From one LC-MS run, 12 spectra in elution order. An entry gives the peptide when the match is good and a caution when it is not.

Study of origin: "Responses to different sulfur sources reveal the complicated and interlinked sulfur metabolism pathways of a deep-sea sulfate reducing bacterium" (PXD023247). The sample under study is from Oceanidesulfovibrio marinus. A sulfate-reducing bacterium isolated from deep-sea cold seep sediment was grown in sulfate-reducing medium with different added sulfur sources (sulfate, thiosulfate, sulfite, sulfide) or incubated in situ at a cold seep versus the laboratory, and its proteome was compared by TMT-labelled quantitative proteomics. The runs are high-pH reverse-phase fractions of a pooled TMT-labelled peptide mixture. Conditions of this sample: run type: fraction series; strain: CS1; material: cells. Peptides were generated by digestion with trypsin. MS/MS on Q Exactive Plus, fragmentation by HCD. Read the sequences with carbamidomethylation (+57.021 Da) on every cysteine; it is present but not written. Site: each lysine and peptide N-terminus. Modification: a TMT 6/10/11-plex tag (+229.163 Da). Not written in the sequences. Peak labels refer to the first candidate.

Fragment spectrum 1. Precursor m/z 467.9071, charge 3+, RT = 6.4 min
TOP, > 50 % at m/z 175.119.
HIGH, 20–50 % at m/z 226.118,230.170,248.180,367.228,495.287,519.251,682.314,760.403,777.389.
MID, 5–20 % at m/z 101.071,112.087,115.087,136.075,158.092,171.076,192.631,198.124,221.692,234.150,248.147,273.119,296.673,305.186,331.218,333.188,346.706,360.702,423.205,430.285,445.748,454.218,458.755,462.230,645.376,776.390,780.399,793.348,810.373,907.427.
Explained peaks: 112.087 immonium R-NH3, 136.075 immonium Y, 158.092 y1-NH3, 175.119 y1, 226.118 internal-PGA, 230.170 cleaved tag, 248.147 b3 2+, 296.673 b4 2+, 360.702 b6 2+, 454.218 y9 2+, 462.230 p-NH3 3+, 495.287 b3, 682.314 y6, 793.348 y8-NH3, 810.373 y8, 907.427 y9
Call: AGHPGAGEASYR (toss-up)
Neutral mass: 1400.699 Da

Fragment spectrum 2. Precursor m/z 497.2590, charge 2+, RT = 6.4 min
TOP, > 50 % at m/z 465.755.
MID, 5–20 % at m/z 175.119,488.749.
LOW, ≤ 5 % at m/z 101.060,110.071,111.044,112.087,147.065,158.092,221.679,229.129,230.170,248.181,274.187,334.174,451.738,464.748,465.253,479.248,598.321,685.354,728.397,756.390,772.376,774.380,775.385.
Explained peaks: no assignments
Call: no peptide assigned
Neutral mass: 992.503 Da

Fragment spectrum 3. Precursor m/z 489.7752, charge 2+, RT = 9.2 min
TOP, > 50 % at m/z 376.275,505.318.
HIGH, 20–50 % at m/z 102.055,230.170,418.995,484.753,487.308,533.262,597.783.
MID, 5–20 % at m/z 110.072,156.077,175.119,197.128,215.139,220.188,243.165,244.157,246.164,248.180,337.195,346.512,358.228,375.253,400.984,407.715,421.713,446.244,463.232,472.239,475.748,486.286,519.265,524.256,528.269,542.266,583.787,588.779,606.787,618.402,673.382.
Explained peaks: 102.055 immonium E, 175.119 y1, 230.170 cleaved tag
Call: SSESLAR (long shot)
Neutral mass: 977.536 Da

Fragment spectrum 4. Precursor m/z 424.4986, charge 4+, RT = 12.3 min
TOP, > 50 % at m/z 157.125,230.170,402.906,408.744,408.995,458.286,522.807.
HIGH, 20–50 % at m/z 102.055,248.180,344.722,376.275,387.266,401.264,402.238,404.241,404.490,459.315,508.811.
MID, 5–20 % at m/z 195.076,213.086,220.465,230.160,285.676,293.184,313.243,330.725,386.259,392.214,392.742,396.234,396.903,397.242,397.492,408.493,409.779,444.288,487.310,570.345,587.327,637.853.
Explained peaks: no assignments
Call: unknown
Neutral mass: 1693.965 Da

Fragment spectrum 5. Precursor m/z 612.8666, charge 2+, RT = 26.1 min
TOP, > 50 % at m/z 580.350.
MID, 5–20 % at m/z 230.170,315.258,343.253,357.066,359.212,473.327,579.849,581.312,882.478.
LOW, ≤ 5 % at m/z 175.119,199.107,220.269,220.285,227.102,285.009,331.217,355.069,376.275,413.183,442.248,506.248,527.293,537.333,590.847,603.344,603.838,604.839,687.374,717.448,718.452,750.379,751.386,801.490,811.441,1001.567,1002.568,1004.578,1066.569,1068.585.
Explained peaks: 175.119 y1, 230.170 cleaved tag, 315.258 a1, 343.253 b1, 882.478 y9
Call: IPGGVNSPVR (long shot); alternatively LGGRSHGRR (long shot)
Neutral mass: 1223.719 Da

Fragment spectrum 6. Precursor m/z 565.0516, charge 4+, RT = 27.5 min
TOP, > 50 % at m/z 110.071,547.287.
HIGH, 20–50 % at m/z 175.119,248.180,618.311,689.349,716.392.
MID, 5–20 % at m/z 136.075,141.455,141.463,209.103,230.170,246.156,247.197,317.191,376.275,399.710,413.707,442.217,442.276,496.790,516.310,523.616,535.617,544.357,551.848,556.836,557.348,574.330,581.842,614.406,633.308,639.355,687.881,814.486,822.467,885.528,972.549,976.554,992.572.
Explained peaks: no assignments
Call: no confident match
Neutral mass: 2256.177 Da

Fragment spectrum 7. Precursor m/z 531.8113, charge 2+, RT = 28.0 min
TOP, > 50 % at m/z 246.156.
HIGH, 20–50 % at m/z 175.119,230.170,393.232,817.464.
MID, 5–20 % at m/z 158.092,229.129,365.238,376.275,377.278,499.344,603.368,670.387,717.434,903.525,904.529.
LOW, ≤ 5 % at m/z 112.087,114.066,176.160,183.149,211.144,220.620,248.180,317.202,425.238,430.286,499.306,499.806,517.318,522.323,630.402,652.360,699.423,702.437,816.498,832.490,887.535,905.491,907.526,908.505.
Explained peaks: 112.087 immonium R-NH3, 158.092 y1-NH3, 175.119 y1, 183.149 internal-PL-CO, 211.144 internal-PL, 229.129 y2-NH3, 230.170 cleaved tag, 246.156 y2, 365.238 a1, 393.232 b1, 425.238 internal-PLVD, 603.368 b3, 670.387 y6, 702.437 b4, 817.464 b5
Call: YPLVDAR (likely)
Neutral mass: 1061.608 Da

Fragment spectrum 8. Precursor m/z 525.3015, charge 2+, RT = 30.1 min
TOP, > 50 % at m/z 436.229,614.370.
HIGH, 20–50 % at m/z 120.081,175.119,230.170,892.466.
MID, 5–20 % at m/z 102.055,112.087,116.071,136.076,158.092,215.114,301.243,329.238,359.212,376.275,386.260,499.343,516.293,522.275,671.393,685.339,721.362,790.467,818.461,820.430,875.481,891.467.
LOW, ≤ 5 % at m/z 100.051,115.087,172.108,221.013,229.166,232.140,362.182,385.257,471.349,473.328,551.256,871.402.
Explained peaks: no assignments
Call: unassigned
Neutral mass: 1048.588 Da

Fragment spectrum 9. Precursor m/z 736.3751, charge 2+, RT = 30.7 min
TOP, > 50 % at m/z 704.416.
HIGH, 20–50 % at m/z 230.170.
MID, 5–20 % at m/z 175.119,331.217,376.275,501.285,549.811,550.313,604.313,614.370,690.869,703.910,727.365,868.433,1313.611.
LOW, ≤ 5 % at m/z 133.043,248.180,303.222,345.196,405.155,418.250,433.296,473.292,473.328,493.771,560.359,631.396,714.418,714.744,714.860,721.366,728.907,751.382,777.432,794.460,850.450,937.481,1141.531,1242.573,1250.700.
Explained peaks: 175.119 y1, 230.170 cleaved tag, 303.222 a1, 331.217 b1, 418.250 b2, 727.365 p-H2O 2+, 937.481 b6, 1141.531 b8
Call: TSMQM(+15.99)LM(+15.99)GRR (long shot); alternatively TSM(+15.99)QMLM(+15.99)GRR (long shot); alternatively TSM(+15.99)QM(+15.99)LMGRR (long shot)
Neutral mass: 1470.736 Da

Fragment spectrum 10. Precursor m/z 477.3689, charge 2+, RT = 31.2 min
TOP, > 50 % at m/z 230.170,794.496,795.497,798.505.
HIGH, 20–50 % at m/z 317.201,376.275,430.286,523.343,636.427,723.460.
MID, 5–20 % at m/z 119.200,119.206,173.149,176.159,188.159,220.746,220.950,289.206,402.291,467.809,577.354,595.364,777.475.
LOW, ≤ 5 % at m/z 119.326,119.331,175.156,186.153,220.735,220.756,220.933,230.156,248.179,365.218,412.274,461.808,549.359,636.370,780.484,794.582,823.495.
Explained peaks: no assignments
Call: none found
Neutral mass: 952.723 Da

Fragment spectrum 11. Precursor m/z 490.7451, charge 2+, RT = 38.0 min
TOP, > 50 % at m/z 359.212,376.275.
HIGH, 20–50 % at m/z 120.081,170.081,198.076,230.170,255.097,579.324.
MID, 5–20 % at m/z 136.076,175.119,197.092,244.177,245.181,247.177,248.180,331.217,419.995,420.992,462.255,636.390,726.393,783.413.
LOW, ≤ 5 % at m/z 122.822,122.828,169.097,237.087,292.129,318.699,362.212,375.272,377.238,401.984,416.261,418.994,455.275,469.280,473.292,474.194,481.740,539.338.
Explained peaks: no assignments
Call: no peptide assigned
Neutral mass: 979.476 Da

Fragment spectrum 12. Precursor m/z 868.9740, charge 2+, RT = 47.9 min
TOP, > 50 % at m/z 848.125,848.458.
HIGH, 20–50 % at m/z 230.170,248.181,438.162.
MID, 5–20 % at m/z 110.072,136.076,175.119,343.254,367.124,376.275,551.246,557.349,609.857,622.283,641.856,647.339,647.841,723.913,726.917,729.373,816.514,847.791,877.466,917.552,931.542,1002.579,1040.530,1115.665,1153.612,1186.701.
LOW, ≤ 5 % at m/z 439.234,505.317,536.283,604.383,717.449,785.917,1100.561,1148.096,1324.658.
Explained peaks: no assignments
Call: no confident match
Neutral mass: 1735.933 Da